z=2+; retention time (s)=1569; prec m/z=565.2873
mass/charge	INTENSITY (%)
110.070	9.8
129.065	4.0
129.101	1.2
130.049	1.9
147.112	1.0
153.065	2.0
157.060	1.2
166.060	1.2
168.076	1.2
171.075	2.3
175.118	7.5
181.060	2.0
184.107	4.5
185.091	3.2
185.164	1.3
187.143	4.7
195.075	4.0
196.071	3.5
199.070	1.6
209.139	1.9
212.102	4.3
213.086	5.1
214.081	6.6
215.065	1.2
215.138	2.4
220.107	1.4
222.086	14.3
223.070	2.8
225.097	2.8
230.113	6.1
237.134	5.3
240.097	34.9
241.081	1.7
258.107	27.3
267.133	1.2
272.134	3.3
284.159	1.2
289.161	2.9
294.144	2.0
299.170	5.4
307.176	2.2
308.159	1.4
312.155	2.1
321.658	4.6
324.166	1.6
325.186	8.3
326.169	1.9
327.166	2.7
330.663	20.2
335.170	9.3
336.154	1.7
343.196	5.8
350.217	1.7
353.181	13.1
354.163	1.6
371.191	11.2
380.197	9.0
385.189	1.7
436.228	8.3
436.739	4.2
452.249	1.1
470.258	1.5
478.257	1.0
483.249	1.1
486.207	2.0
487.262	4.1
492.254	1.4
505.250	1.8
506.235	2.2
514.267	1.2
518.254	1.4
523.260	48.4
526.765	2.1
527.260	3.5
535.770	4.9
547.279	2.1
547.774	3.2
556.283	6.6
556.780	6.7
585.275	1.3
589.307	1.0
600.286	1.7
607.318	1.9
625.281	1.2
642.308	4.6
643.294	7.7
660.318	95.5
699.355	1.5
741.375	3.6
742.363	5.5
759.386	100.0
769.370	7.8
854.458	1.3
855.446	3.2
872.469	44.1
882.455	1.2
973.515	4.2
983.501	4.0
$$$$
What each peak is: 110.07 imm. H; 129.07 a1; 157.06 b1; 175.12 y1; 187.14 int TI-CO; 209.14 int VH-CO; 215.14 int TI; 225.10 int HS; 230.11 a2; 237.13 int VH; 240.10 b2-H2O; 241.08 b2-NH3; 258.11 b2; 272.13 y2-NH3; 289.16 y2; 321.66 y5-H2O++; 324.17 int VHS; 330.66 y5++; 343.20 a3; 350.22 int IVH; 353.18 b3-H2O; 354.16 b3-NH3; 371.19 b3; 380.20 y6++; 436.23 y3; 436.74 y7++; 452.25 b4-H2O; 470.26 b4; 478.26 y8-H2O++; 486.21 int HSFN; 487.26 y8++; 505.25 y4-H2O; 506.24 y4-NH3; 523.26 y4; 556.28 precursor-H2O++; 556.78 precursor-NH3++; 589.31 b5-H2O; 607.32 b5; 642.31 y5-H2O; 643.29 y5-NH3; 660.32 y5; 741.38 y6-H2O; 742.36 y6-NH3; 759.39 y6; 854.46 y7-H2O; 855.45 y7-NH3; 872.47 y7; 973.52 y8
Best match: [Acetyl]-NTIVHSFNR
Conf.: probable, 90%
Molecular formula: C49H76N16O15; Calculated mass: 1128.5676 Da; Error: -6.7 ppm; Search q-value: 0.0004; Observed mass: 1128.560 Da; Residues whose order the peaks leave open: none

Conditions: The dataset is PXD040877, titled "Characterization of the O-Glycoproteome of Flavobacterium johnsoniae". Sample source (organism): Flavobacterium johnsoniae UW101. Recorded for this sample: strain: UW101; material: soluble fraction; extract: SDS-PAGE gel bands, trypsin digest. Proteins were proteolysed with trypsin. Recorded on Orbitrap Fusion Lumos.